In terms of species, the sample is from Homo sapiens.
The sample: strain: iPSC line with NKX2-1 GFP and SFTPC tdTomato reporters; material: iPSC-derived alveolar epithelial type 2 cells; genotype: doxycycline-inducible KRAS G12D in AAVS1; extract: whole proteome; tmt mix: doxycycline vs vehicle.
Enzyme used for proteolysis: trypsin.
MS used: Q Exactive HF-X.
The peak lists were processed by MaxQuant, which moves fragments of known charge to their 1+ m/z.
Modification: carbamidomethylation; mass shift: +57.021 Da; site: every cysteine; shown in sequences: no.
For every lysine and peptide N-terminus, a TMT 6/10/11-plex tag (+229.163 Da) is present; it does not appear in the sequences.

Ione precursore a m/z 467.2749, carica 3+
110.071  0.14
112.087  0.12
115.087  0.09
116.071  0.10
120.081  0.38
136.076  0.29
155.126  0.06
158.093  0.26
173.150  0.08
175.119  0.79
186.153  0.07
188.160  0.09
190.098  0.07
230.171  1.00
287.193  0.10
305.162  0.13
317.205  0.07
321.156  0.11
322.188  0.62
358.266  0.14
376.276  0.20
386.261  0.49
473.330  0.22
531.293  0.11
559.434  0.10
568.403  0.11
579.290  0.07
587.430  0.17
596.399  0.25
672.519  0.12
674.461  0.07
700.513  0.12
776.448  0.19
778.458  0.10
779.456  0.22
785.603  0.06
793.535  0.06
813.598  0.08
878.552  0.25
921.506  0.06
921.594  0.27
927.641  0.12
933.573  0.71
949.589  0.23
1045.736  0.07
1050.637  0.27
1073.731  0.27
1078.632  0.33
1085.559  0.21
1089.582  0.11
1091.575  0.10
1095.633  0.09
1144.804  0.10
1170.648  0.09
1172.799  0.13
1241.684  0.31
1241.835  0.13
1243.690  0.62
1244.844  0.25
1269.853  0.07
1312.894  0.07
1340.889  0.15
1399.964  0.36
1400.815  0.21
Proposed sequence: SKFGAEFR (prob. 99%)
Elemental formula: C59[13C]8H104N14[15N]2O16; Theoretical neutral mass: 1398.8025 Da; Precursor mass error: +0.2 ppm; Backbone bonds with an ion: 7 of 7; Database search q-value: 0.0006; Residues whose order the peaks leave open: none
Matched peaks: 230.17 -> whole tag, 175.12 -> y1, 322.19 -> y2, 120.08 -> Imm-F, 1078.63 -> b6, 921.59 -> a5, 1050.64 -> a6, 158.09 -> y1-NH3, 878.55 -> b4, 949.59 -> b5, 305.16 -> y2-NH3, 112.09 -> Imm-R-NH3, 317.21 -> b1, 579.29 -> y5, 674.46 -> b2, 793.54 -> a3